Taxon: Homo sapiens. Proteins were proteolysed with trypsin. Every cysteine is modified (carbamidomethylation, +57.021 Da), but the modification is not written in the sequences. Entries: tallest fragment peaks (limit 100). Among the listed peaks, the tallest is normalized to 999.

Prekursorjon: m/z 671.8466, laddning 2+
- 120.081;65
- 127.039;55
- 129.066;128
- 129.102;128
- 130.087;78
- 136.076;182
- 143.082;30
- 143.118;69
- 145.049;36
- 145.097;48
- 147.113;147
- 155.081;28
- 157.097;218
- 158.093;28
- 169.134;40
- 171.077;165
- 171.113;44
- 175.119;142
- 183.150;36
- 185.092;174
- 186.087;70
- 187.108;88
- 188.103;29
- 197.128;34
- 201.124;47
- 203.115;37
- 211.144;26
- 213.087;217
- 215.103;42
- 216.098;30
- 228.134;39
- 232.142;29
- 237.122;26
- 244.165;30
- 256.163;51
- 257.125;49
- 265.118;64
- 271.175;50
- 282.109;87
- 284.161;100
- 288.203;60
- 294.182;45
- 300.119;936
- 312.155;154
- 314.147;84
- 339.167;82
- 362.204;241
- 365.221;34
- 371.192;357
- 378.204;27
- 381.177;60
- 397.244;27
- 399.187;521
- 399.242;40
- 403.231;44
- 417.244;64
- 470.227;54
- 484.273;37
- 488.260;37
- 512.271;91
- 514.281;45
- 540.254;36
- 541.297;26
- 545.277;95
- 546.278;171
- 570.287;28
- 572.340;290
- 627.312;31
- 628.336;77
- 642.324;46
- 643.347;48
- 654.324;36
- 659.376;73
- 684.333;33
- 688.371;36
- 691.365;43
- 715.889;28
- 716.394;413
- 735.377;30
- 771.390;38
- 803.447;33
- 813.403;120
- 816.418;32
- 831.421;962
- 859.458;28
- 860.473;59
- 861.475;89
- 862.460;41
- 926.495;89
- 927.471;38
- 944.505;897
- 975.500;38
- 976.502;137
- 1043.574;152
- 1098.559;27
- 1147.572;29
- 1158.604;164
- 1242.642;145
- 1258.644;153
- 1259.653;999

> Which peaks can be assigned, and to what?
ion	m/z
y1+ +K	147.11
y3+ +SQ	362.20
y5+ +PI	572.34
y6+ +S	659.38
y7+ +G	716.39
y8+ +N[+0.9840]	831.42
y9+ +I	944.51
y10+ +V	1043.57
y11+ +D	1158.60
y12++ +P	628.34
b2+ +SP	185.09
b3+ +D	300.12
b4+ +V	399.19
b5+ +I	512.27
y1-H2O+	129.10
y1-NH3+	130.09
y8-H2O+	813.40
y9-H2O+	926.50
y9-NH3+	927.47
b3-H2O+	282.11
b4-H2O+	381.18
a2+	157.10
a4+	371.19
a5+	484.27
int PI-CO	183.15
int DV-CO	187.11
int SQ-CO	188.10
int IS	201.12
int PI	211.14
int PD	213.09
int DV	215.10
int SQ	216.10
int PDV	312.16

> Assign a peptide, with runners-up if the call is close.
1) SPDVIN[+0.9840]GSPISQK	0.99

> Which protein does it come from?
Complement factor H (CFH, P08603), residues 212 to 224.

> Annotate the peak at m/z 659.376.
m/z 659.376 is identified as y6+, representing the last 6 residues (SPISQK), charge 1+.